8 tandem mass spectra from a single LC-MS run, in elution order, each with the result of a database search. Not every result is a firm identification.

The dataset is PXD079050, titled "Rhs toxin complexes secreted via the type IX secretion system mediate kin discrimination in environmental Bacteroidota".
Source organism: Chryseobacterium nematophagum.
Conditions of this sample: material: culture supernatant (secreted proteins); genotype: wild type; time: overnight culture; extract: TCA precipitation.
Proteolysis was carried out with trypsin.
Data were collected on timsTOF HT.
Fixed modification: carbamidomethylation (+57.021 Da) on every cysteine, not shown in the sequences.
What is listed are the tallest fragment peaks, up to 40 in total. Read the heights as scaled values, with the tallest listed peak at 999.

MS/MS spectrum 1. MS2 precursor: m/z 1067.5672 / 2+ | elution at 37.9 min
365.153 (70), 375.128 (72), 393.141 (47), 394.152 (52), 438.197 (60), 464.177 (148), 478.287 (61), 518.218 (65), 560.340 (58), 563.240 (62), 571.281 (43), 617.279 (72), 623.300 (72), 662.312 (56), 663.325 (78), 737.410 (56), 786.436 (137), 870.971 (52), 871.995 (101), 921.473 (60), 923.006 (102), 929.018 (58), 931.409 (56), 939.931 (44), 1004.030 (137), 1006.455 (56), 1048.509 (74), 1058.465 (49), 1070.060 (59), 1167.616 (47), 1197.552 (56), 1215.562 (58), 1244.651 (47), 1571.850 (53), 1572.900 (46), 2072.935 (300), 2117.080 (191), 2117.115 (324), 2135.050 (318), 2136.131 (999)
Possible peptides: {"DYNAVVGN[Deamidated]NVSVNKVTALQK": "tentative, 40%", "DYNAVVGNN[Deamidated]VSVNKVTALQK": "doubtful, 30%", "DYNAVVGNNVSVN[Deamidated]KVTALQK": "doubtful, 10%"}
Peak labels (first sequence):
b3-H2O: 375.13
b3: 393.14
b4: 464.18
y5: 560.34
b5: 563.24
b6: 662.31
y15++: 786.44
b18-H2O++: 921.47
b12-H2O: 1215.56
y15: 1571.85

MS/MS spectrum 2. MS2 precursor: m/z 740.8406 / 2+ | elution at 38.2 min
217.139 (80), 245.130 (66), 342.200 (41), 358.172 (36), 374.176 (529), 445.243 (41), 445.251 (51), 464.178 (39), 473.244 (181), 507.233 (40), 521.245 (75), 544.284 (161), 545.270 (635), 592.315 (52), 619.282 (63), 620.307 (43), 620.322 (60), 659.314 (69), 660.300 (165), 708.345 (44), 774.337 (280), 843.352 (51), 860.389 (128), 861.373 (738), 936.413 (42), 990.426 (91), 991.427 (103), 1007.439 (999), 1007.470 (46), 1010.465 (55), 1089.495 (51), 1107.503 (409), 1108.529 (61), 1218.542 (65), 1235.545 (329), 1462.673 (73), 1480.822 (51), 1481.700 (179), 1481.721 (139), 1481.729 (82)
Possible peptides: {"MIEVFSNDPAN[Deamidated]SR": "fairly confident, 85%"}
Error: +0.2 ppm; Bonds covered: 7 of 12
Peak labels:
a2: 217.14
b2: 245.13
IEV internal: 342.20
b3: 374.18
a4: 445.25
FSND internal: 464.18
b4: 473.24
y5: 545.27
a5: 592.32
b5: 620.31
y6: 660.30
y7: 774.34
y8-H2O: 843.35
y8: 861.37
b8: 936.41
y9-H2O: 990.43
y9-NH3: 991.43
y10-H2O: 1089.50
y10: 1107.50
y11-H2O: 1218.54

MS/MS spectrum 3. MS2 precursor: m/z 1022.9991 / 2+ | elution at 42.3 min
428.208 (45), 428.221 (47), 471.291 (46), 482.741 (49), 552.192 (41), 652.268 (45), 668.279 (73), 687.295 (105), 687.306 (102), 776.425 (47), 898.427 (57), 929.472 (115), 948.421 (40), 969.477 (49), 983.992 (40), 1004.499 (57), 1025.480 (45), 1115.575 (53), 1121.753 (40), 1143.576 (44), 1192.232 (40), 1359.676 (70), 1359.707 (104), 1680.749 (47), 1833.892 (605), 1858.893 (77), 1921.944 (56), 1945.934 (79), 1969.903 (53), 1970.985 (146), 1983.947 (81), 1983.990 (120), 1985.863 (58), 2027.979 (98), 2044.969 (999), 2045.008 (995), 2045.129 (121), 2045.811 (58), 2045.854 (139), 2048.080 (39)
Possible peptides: {"VSNNN[Deamidated]GVPTADAGADYIIPR": "tentative, 45%", "VSNN[Deamidated]NGVPTADAGADYIIPR": "doubtful, 10%", "VSN[Deamidated]NNGVPTADAGADYIIPR": "doubtful, 5%"}
Peak labels (first sequence):
y6: 776.43
y11-H2O: 1143.58
y13: 1359.68
y18: 1858.89
y19: 1945.93

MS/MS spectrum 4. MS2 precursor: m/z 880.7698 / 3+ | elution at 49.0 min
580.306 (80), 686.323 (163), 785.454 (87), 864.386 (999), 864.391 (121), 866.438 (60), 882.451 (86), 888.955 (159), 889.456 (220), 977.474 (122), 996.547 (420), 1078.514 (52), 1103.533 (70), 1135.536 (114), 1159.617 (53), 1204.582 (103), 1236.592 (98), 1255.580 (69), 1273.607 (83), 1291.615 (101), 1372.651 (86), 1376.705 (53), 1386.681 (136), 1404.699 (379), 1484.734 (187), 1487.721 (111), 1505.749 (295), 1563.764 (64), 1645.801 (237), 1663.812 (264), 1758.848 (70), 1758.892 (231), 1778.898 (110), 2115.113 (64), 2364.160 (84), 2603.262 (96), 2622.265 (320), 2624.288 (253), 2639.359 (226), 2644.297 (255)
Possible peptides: {"FEWFKN[Deamidated]HLTSLTGTLPNYDNNK": "leaning, 80%"}
Peak labels:
y7: 864.39
b15++: 888.96
b15++ M+1: 889.46
y8: 977.47
y9: 1078.51
b8: 1103.53
y10: 1135.54
b9: 1204.58
y11: 1236.59
b10-H2O: 1273.61
b10: 1291.62
a11: 1376.71
b11-H2O: 1386.68
b11: 1404.70
b12-H2O: 1487.72
b12: 1505.75
b14-H2O: 1645.80
b14: 1663.81
b15-H2O: 1758.89
y20: 2364.16

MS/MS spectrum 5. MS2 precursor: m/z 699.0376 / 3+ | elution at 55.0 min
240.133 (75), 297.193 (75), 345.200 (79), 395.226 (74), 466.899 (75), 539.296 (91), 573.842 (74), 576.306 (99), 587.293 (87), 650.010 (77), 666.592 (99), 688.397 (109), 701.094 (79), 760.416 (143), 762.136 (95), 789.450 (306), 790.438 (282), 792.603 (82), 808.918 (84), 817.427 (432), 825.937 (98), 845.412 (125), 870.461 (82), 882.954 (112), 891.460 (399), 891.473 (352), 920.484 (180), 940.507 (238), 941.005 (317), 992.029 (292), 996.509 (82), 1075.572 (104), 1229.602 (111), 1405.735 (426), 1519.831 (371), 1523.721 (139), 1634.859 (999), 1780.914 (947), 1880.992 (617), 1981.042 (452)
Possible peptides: {"LTVFDISGKN[Deamidated]VMTQNVTVK": "leaning, 75%"}
Peak labels:
y7++: 395.23
b5: 576.31
y6: 688.40
y14++: 760.42
y7: 789.45
y15-H2O++: 808.92
y16-NH3++: 882.95
y16++: 891.46
y8: 920.48
y17++: 941.01
y14: 1519.83
y15: 1634.86
y17: 1880.99

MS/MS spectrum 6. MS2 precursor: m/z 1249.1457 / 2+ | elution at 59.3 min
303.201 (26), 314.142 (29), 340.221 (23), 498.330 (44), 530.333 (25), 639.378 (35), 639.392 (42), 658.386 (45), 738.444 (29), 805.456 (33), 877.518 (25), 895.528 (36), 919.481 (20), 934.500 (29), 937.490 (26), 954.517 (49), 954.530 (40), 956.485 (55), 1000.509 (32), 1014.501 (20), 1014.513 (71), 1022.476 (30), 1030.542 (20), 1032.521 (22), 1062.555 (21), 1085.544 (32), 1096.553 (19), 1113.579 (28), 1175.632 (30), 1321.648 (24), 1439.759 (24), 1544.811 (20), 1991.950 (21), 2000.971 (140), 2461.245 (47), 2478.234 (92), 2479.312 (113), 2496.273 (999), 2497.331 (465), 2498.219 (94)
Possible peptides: {"ANQVTQSNITTYLQQ[Deamidated]FQNLGVK isolated at M+1": "fairly confident, 90%"}
Bonds covered: 10 of 21
Peak labels:
y3: 303.20
b3: 314.14
y5: 530.33
y6: 658.39
y7: 805.46
y16-NH3++: 919.48
y8: 934.50
b9: 956.49
y9: 1062.56
y10: 1175.63
b12: 1321.65
y12: 1439.76
precursor: 2496.27

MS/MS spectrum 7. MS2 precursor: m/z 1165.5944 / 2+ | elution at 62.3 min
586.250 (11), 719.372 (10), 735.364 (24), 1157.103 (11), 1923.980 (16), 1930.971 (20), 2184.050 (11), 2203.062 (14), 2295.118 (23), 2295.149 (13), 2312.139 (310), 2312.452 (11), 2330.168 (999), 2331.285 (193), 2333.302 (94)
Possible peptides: {"QGVDADIN[Deamidated]GLRQVLDNLTMEK": "doubtful, 25%", "QGVDADINGLRQ[Deamidated]VLDNLTMEK": "doubtful, 10%"}
Peak labels (first sequence):
b6: 586.25
y6: 735.36
b18: 1923.98
y17: 1930.97
b20: 2184.05
precursor: 2330.17

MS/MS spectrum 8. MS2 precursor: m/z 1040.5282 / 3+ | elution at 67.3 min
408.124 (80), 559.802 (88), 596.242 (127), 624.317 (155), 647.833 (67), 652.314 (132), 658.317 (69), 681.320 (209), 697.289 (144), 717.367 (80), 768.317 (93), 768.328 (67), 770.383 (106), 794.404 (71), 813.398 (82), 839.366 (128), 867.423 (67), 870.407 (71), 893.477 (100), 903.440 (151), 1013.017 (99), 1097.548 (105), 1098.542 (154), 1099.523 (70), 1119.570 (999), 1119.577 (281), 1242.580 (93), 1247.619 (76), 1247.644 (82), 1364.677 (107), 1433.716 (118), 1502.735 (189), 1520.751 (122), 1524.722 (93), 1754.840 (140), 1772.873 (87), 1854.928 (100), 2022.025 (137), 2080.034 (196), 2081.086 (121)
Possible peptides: {"AGFYGGVFANIPVASSFSVQPEVLYN[Deamidated]GAGAK isolated at M+1": "fairly confident, 85%"}
Bonds covered: 11 of 30
Peak labels:
y12++: 624.32
b7: 652.31
y7: 681.32
y14++: 717.37
y8: 794.40
b9: 870.41
y9: 893.48
b11: 1097.55
b11 M+1: 1098.54
y11: 1119.57
y12: 1247.62
b14: 1364.68
y14: 1433.72
b16-H2O: 1520.75
y17: 1754.84
b18: 1772.87
b19-NH3: 1854.93
y20: 2022.03
b21-NH3: 2080.03